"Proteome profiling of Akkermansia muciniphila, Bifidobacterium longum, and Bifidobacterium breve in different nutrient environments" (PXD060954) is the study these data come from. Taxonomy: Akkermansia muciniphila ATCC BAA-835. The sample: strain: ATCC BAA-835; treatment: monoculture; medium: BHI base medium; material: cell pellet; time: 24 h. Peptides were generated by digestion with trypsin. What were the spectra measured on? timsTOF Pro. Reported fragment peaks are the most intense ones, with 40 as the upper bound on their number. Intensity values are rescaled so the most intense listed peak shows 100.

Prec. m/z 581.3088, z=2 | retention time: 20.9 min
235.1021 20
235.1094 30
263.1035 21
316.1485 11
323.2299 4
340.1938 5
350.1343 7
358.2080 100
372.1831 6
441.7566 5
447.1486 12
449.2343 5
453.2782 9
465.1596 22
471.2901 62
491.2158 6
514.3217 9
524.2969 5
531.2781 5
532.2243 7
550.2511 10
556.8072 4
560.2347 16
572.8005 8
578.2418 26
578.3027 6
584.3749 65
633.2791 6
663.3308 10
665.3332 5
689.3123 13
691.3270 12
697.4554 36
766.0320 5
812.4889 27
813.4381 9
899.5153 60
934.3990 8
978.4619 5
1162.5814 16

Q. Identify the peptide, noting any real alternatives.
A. DFSDLILPGGK
Conf.: 0.99

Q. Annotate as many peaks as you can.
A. 358.2080: y4, 471.2901: y5, 584.3749: y6, 697.4554: y7, 812.4889: y8, 899.5153: y9, 263.1035: b2, 350.1343: b3, 465.1596: b4, 578.2418: b5, 691.3270: b6, 340.1938: y4-H2O, 447.1486: b4-H2O, 560.2347: b5-H2O, 235.1094: a2, 550.2511: a5, 663.3308: a6, 572.8005: precursor-NH3++, 316.1485: int SDL

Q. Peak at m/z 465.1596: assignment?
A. The peak at m/z 465.1596 belongs to b4, i.e. the first 4 residues (DFSD), charge 1+.

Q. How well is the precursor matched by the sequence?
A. The deviation from the calculated m/z of 581.3111 is -4.0 ppm.

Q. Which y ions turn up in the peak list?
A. y4, y5, y6, y7, y8 and y9.

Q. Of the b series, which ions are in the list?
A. b2, b3, b4, b5 and b6.